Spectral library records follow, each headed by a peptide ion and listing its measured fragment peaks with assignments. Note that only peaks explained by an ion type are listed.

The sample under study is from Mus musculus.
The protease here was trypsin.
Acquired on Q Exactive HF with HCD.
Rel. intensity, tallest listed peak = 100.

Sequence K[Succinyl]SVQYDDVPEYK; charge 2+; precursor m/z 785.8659
```
129.102 18% = y(1)-H2O,
130.086 8% = y(1)-NH3,
136.076 18% = imm. Y,
147.112 13% = y(1),
201.123 22% = a(1),
227.102 20% = int(PE),
228.133 9% = int(VQ),
288.154 31% = a(2),
292.128 10% = int(QY),
292.164 5% = y(2)-H2O,
298.140 23% = b(2)-H2O,
310.176 50% = y(2),
316.150 31% = b(2),
390.166 13% = int(PEY),
394.127 4% = int(YDD),
397.208 31% = b(3)-H2O,
415.218 21% = b(3),
421.205 7% = y(3)-H2O,
439.217 6% = y(3),
536.271 100% = y(4),
635.340 12% = y(5),
750.361 6% = y(6),
865.396 9% = y(7),
1028.455 11% = y(8),
1255.583 6% = y(10)
```
Estimated probability: 0.99

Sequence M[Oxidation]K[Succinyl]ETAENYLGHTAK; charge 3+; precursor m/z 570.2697
```
102.056 21% = imm. E,
110.072 21% = imm. H,
129.103 25% = y(1)-H2O,
130.087 11% = y(1)-NH3,
136.076 100% = imm. Y,
145.098 9% = int(TA-CO),
147.113 25% = y(1),
173.093 10% = int(TA),
195.089 9% = int(GH),
201.089 4% = int(AE),
201.124 6% = y(2)-NH3,
218.151 5% = y(2),
239.115 5% = int(HT),
296.136 9% = int(GHT),
308.174 5% = int(LGH),
319.199 13% = y(3),
358.148 4% = b(2)-H2O,
367.173 6% = int(GHTA),
376.153 13% = b(2),
439.232 9% = y(4)-NH3,
456.253 5% = y(4),
495.269 7% = y(5)-H2O,
505.205 10% = b(3),
513.281 43% = y(5),
588.235 8% = b(4)-H2O,
606.243 8% = b(4),
626.363 25% = y(6),
659.274 5% = b(5)-H2O,
677.281 7% = b(5),
789.427 8% = y(7),
903.473 7% = y(8)
```
Estimated probability: 0.90

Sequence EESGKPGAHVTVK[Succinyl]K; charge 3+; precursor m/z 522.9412
```
102.055 14% = a(1),
110.072 44% = imm. H,
129.102 100% = y(1)-H2O,
130.086 13% = y(1)-NH3,
147.113 25% = y(1),
226.119 4% = int(PGA),
231.098 26% = a(2),
241.081 15% = b(2)-H2O,
259.093 7% = b(2),
273.157 5% = int(SGK),
354.214 3% = int(KPGA),
357.212 4% = y(2)-H2O,
363.180 4% = int(PGAH),
375.223 21% = y(2),
406.243 4% = y(6)^2+,
438.206 6% = b(9)-H2O^2+,
462.249 6% = int(PGAHV),
474.297 4% = y(3),
516.942 5% = parent-H2O^3+,
517.274 7% = parent-NH3^3+,
518.793 24% = y(9)^2+,
538.267 3% = b(11)-H2O^2+,
575.338 19% = y(4),
654.871 5% = y(12)^2+,
674.408 8% = y(5),
738.336 8% = b(8)-H2O,
811.456 3% = y(6),
875.398 3% = b(9)-H2O,
1036.586 7% = y(9)
```
Estimated probability: 0.99